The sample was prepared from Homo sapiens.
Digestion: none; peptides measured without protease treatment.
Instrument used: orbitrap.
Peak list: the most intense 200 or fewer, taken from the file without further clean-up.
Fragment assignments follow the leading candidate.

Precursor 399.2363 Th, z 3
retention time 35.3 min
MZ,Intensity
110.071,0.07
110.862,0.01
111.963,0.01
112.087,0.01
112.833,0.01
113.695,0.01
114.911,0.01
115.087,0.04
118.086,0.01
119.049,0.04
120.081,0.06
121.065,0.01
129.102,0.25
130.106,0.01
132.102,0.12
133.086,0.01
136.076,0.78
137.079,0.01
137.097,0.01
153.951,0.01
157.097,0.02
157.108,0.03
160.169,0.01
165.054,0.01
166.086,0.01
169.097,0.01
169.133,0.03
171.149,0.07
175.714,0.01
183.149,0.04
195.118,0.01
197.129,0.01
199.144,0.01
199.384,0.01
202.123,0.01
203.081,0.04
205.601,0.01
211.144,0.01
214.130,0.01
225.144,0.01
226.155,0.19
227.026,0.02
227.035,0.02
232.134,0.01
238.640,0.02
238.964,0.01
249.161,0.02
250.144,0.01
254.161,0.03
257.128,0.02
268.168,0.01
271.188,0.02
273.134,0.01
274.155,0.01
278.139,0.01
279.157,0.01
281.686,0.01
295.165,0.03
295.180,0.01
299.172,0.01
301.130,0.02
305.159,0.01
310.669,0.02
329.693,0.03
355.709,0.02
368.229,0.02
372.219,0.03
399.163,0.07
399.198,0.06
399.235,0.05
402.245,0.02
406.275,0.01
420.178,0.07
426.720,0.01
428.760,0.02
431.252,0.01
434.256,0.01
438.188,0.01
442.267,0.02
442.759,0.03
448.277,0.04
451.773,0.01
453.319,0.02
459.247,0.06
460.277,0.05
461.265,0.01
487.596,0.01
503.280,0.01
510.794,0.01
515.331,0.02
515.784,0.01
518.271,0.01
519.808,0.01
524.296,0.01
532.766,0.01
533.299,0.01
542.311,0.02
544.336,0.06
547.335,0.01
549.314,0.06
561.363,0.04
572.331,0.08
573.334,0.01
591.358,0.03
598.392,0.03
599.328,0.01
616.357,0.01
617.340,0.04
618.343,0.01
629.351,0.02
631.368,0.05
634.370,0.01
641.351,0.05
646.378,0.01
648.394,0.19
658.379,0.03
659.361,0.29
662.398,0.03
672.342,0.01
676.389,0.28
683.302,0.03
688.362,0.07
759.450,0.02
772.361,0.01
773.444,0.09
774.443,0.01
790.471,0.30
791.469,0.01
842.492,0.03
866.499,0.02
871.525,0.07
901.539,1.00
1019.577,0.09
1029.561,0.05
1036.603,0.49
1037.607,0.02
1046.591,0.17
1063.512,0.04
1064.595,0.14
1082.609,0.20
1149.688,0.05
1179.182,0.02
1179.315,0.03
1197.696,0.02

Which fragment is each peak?
| m/z | ion |
|---|---|
| 132.102 | y1 |
| 295.165 | y2 |
| 157.108 | b2++ |
| 238.640 | b3++ |
| 295.180 | b4++ |
| 676.389 | b5 |
| 773.444 | b6 |
| 901.539 | b7 |
| 1064.595 | b8 |
| 459.247 | b3-NH3 |
| 572.331 | b4-NH3 |
| 658.379 | b5-H2O |
| 659.361 | b5-NH3 |
| 329.693 | b5-H2O++ |
| 442.267 | b7-H2O++ |
| 442.759 | b7-NH3++ |
| 1046.591 | b8-H2O |
| 448.277 | a3 |
| 648.394 | a5 |
| 1036.603 | a8 |
| 399.235 | precursor+++ |
| 226.155 | internal PK |
| 112.087 | Imm-R-NH3 |
| 136.076 | Imm-Y |
| 137.079 | Imm-Y 13C |
| 573.334 | b4-NH3 13C |
| 774.443 | b6 13C |
| 1037.607 | a8 13C |

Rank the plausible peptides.
* RRYLSPKYI [99%]